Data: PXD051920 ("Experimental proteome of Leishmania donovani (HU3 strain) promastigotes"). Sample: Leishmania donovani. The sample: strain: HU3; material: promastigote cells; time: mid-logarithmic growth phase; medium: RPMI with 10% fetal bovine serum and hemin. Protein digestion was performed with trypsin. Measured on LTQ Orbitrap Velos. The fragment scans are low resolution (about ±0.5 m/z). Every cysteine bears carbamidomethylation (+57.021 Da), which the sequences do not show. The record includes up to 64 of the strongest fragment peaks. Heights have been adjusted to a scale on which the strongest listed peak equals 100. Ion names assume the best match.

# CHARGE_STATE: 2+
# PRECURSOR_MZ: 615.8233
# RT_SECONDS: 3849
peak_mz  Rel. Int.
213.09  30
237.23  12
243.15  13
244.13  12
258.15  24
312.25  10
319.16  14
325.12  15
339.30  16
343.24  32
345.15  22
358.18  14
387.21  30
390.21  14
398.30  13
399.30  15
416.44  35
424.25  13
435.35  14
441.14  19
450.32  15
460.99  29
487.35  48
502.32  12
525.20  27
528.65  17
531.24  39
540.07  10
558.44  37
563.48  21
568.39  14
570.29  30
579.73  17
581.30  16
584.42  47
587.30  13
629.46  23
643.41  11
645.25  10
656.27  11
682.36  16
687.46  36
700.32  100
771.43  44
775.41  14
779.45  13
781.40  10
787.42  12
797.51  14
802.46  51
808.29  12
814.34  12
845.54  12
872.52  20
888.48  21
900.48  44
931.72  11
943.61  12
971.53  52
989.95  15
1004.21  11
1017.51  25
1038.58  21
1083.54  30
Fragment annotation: 345.15 [y(3) +VAR], 416.44 [y(4) +A], 487.35 [y(5) +A], 558.44 [y(6) +A], 629.46 [y(7) +A], 700.32 [y(8) +A], 771.43 [y(9) +A], 872.52 [y(10) +T], 943.61 [y(11) +A], 531.24 [b(6)], 398.30 [y(4)-18], 399.30 [y(4)-17], 797.51 [b(10)-18], 1038.58 [b(13)-18]
Interpretation: TGEATAAAAAAVAR, probable
Molecular formula: C50H87N17O19 | Calculated mass: 1229.6364 Da | Backbone bonds with an ion: 9 of 13 | Residues the ladder does not order: T1-E3, V12-R14